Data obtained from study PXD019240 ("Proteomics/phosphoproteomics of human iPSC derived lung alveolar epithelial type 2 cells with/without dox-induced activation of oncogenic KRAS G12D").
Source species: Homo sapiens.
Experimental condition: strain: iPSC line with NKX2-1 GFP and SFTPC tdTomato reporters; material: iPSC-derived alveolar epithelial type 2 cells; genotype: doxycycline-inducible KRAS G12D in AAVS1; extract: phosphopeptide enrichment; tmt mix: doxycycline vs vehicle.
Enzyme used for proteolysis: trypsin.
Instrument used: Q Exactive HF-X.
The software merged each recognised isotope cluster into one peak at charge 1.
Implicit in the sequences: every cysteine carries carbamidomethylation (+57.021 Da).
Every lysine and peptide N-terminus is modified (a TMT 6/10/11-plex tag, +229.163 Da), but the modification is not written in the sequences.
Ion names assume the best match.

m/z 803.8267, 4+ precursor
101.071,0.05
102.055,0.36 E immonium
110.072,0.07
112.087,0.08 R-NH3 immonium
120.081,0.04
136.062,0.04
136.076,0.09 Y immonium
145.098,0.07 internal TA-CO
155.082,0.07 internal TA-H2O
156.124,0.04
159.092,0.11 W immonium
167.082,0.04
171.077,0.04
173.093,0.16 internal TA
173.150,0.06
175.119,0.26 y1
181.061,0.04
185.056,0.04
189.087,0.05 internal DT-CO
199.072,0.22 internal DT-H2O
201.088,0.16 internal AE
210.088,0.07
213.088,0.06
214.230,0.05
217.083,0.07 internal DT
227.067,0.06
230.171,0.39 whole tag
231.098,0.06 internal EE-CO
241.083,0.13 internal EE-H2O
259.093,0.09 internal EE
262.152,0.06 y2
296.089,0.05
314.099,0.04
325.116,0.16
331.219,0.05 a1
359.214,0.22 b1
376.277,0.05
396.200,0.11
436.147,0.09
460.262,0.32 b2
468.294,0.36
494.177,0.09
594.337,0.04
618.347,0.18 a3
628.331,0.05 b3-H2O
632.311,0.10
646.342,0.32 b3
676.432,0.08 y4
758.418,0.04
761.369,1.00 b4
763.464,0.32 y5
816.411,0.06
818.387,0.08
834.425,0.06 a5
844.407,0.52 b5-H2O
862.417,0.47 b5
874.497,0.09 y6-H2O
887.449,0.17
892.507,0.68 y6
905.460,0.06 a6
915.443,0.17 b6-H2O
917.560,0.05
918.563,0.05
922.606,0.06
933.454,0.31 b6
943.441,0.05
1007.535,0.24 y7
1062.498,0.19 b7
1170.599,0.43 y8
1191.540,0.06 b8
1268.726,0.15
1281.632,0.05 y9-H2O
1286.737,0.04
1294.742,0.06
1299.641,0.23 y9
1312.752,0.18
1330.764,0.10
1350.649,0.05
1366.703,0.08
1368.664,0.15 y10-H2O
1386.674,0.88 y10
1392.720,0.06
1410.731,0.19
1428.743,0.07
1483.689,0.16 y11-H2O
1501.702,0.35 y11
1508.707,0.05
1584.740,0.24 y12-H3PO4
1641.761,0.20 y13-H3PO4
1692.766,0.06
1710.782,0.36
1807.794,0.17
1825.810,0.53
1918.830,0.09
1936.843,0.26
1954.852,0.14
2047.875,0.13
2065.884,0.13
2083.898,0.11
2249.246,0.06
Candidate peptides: {"ETWDTAEEDS(ph)GT(ph)DSEYDESGKSR": "probable, 85%", "ETWDTAEEDS(ph)GTDS(ph)EYDESGKSR": "outside chance, 15%"}
These differ only in where the modification sits.
Modified residues: phosphorylation on S10 and phosphorylation on T12; Calculated monoisotopic mass: 3211.2797 Da; Taxon: Homo sapiens; Observed mass: 3211.278 Da